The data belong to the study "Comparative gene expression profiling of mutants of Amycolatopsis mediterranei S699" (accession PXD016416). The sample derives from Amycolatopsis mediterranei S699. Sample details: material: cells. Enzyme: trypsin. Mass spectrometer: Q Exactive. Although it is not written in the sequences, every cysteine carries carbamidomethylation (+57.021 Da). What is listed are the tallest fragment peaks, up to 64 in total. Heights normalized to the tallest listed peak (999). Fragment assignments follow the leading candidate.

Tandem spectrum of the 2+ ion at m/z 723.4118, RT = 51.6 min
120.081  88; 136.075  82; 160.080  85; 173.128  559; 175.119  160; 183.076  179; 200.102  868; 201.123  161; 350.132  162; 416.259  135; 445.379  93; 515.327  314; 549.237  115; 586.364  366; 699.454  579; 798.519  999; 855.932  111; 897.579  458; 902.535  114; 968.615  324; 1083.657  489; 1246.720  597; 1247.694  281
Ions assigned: y8+ at 798.519 | b2+ at 200.102 | y12+ at 1246.720 | y7+ at 699.454 | y11+ at 1083.657 | y9+ at 897.579 | y6+ at 586.364 | y10+ at 968.615 | y5+ at 515.327 | b2-NH3+ at 183.076 | int(YDA) at 350.132 | y1+ at 175.119 | y4+ at 416.259 | b5+ at 549.237 | imm(Y) at 136.075
Best match: AQYDAVVLAVGALR
Probability: 0.99
Monoisotopic mass: 1444.8038 Da
Intensity explained: 80%
Cleavages seen: 10 of 13
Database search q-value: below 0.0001
Protein match: Glutamate synthase subunit beta (RAM_11745, A0A9R0U7L4)
Location: 237-250
Taxon: Amycolatopsis mediterranei
Measured neutral mass: 1444.809 Da